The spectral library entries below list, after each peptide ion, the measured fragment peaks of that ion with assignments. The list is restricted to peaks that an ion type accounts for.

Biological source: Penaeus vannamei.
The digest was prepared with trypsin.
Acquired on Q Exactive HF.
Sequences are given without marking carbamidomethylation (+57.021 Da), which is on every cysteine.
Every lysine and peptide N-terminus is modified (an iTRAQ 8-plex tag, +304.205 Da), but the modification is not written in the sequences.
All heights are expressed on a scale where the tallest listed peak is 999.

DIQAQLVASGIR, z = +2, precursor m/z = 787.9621
1270.7097:614 [b10-NH3]
1269.6862:16 [b10-H2O]
1155.6827:430 [y11]
1143.6584:28 [b8]
1138.6584:31 [y11-NH3]
1126.6484:14 [b8-NH3]
1072.6256:52 [b7]
1042.6023:291 [y10]
1025.5710:40 [y10-NH3]
1024.5897:24 [y10-H2O]
973.5535:124 [b6]
914.5413:232 [y9]
860.4758:160 [b5]
843.5068:94 [y8]
832.4787:20 [a5]
826.4847:20 [y8-NH3]
779.4485:88 [prec-NH3^2]
778.9567:69 [prec-H2O^2]
732.4161:87 [b4]
715.4487:75 [y7]
661.3794:187 [b3]
633.3796:26 [a3]
602.3638:101 [y6]
533.3209:181 [b2]
505.3277:65 [a2]
503.2920:114 [y5]
486.2646:35 [y5-NH3]
441.2451:19 [int. IQAQ]
432.2584:55 [y4]
422.2481:19 [y8^2]
420.2365:999 [b1]
415.2307:31 [y4-NH3]
413.2494:22 [y8-H2O^2]
345.2242:42 [y3]
329.1790:13 [int. ASGI]
328.1999:27 [y3-NH3]
328.1593:16 [int. QAQ]
305.2105:43 [whole tag]
271.1768:12 [y2-NH3]
200.1025:32 [int. QA]
175.1187:255 [y1]
158.0921:37 [y1-NH3]
157.1076:13 [y1-H2O]
112.0870:21 [immonium R-NH3]
Confidence in the match: 99%

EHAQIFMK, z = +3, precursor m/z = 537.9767
729.4226:128 [y3]
642.3493:87 [b3]
582.3558:126 [y2]
571.3099:104 [b2]
451.3148:656 [y1]
434.2508:217 [b1]
385.7062:382 [b4^2]
321.6752:101 [b3^2]
286.1597:255 [b2^2]
110.0714:999 [immonium H]
104.0526:68 [immonium M]
101.0712:112 [immonium Q]
Confidence in the match: 99%

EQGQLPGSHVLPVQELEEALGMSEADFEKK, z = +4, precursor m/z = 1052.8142
1450.7905:159 [b11]
1379.7426:260 [y19^2]
1337.7185:125 [b10]
1281.6591:87 [y17^2]
1238.6365:85 [b9]
1173.6146:111 [b19^2]
1159.7297:71 [y4]
1153.1188:95 [y15^2]
1138.1173:120 [b18^2]
1101.5874:159 [b8]
1083.5695:73 [b8-H2O]
1073.5685:75 [b17^2]
952.5176:161 [b15^2]
932.0138:108 [y11^2]
875.4676:168 [y10^2]
860.4790:523 [b5]
781.4356:76 [y8^2]
747.3932:212 [b4]
725.9021:612 [b11^2]
696.3563:71 [int. PVQELE]
669.3611:701 [b10^2]
619.8256:999 [b9^2]
619.3234:85 [b3]
610.8184:321 [b9-H2O^2]
591.3209:72 [int. PGSHVL]
580.3687:171 [y4^2]
567.3145:125 [int. PVQEL]
562.3174:79 [b2]
454.2320:191 [int. PVQE]
451.3145:622 [y1]
434.2519:173 [b1]
325.1854:116 [int. PVQ]
110.0718:508 [immonium H]
101.0715:79 [immonium Q]
Confidence in the match: 99%